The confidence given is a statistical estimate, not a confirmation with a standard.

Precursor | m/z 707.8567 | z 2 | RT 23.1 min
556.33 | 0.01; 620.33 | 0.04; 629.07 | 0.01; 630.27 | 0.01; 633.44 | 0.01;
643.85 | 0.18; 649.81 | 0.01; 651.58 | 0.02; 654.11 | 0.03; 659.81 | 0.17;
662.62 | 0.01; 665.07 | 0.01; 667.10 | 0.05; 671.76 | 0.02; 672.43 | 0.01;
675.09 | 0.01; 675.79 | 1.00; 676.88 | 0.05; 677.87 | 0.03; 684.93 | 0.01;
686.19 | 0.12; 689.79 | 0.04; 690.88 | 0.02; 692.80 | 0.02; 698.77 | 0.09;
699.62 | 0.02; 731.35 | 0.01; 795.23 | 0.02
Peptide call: [TMT6plex]-QM[Oxidation]DM[Oxidation]GSQK[TMT6plex]
P(correct): 0.60
Other candidates: none of these 0.40
Neutral mass: 1413.699 Da
Peak assignments:
mz,ion
698.77,precursor-H2O 2+
620.33,b3

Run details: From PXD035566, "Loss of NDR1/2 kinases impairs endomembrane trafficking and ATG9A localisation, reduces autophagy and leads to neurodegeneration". Organism: Mus musculus. Recorded for this sample: strain: C57BL/6J background; material: hippocampus; time: postnatal day 20; extract: total proteome (phospho-enrichment flow-through), high-pH reversed-phase fraction; tmt mix: 5 control and 5 Ndr1/2 double knockout hippocampi; fraction: high-pH fraction 4. Protein digestion was performed with trypsin. Fragmentation was carried out by CID, with Orbitrap Eclipse as the instrument. The fragment scans are low resolution (about ±0.5 m/z).